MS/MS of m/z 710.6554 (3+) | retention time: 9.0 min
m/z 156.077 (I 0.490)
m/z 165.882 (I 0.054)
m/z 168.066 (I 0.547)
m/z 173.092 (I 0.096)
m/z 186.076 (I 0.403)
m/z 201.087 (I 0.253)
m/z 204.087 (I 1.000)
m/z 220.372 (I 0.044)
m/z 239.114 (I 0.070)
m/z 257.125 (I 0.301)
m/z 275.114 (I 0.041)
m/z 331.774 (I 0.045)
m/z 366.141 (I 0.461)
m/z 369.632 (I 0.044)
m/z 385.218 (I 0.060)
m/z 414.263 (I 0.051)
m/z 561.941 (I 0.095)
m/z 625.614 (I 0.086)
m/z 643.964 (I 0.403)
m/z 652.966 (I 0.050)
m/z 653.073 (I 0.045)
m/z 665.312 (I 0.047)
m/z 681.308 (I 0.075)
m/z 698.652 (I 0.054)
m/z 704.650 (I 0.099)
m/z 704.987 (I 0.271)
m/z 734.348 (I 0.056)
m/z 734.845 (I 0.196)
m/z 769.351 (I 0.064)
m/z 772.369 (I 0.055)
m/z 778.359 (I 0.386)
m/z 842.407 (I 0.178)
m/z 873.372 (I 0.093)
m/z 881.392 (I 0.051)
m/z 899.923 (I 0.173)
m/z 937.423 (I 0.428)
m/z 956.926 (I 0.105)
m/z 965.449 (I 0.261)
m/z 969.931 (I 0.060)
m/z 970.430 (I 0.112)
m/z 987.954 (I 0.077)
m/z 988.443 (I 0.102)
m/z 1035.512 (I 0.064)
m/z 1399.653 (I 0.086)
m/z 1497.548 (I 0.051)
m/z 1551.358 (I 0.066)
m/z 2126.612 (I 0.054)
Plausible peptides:
  AEMDKSSQ[+0.9840]ETQRSEHKTH | tentative
  AEMDKSSQETQ[+0.9840]RSEHKTH | tentative
Localization is not certain.
Observed mass: 2128.944 Da
Ions assigned (best match):
  156.08 y_1
  257.13 y_2
  385.22 y_3
  734.85 y_12^2
  778.36 y_13^2
  842.41 y_14^2
  899.92 y_15^2
  965.45 y_16^2
  643.96 y_16^3
  201.09 b_2
  873.37 b_15^2
  937.42 b_16^2
  987.95 b_17^2
  239.11 y_2-18
  769.35 y_13-18^2
  956.93 y_16-17^2
  173.09 a_2
  704.65 prec-18^3
  704.99 prec-17^3

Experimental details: This one is from Homo sapiens. Sample details: material: breast milk. Fragment ions were generated by HCD.